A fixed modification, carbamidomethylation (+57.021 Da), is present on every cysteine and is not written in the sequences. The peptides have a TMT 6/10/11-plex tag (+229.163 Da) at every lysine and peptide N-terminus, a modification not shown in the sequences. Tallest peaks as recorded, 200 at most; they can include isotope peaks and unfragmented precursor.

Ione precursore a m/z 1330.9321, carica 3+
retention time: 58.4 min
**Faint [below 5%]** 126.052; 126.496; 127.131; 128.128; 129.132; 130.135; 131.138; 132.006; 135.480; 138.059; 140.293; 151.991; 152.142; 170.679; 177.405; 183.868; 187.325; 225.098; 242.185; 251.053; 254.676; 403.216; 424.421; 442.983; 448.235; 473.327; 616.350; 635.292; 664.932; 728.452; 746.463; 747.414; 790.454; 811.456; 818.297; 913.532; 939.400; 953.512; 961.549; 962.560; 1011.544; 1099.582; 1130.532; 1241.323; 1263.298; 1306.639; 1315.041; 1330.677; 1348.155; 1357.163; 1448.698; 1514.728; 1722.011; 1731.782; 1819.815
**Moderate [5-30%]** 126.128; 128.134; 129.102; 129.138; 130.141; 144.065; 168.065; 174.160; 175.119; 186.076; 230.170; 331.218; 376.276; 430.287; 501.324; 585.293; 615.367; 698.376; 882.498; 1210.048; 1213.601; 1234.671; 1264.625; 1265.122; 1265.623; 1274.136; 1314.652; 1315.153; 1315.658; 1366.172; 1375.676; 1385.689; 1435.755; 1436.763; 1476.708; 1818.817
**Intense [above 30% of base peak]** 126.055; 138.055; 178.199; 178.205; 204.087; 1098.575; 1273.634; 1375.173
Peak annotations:
- 175.119: y1
- 448.235: y3
- 585.293: y4
- 698.376: y5
- 811.456: y6
- 882.498: y7
- 1011.544: y8
- 1098.575: y9
- 1213.601: y10
- 1314.652: y11
- 1385.689: y12
- 1514.728: y13
- 1731.782: y15
- 1818.817: y16
- 331.218: b1
- 430.287: b2
- 501.324: b3
- 615.367: b4
- 728.452: b5
- 1448.698: b12
- 473.327: a3
- 138.055: HexNAc fragment
- 144.065: HexNAc fragment
- 168.065: HexNAc-2H2O
- 186.076: HexNAc-H2O
- 204.087: HexNAc
- 1273.634: Y0^2+
- 1375.173: Y1^2+
- 1476.708: Y2^2+
- 230.170: intact tag
- 126.128: reporter ion
- 127.131: reporter ion
- 128.128: reporter ion
- 128.134: reporter ion
- 129.132: reporter ion
- 129.138: reporter ion
- 130.135: reporter ion
- 130.141: reporter ion
- 131.138: reporter ion
- 1099.582: y9 isotope
- 1274.136: Y0^2+ isotope
- 1315.658: y11 isotope
- 1375.676: Y1^2+ isotope
- 1819.815: y16 isotope
Match: TVANLSGCEATDSEALIHCLR plus an N-glycan near 1445 Da; its composition is open
Reliability: 90%

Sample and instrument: organism=Mus musculus. Conditions of this sample: run type: fraction series; material: liver; genotype: Hlcs floxed; time: 24 h fasted; tmt mix: eGFP-injected control and iCre-injected Hlcs liver knockout; fraction: 16. Proteolysis was carried out with trypsin. MS/MS on Orbitrap Fusion Lumos, fragmentation by HCD.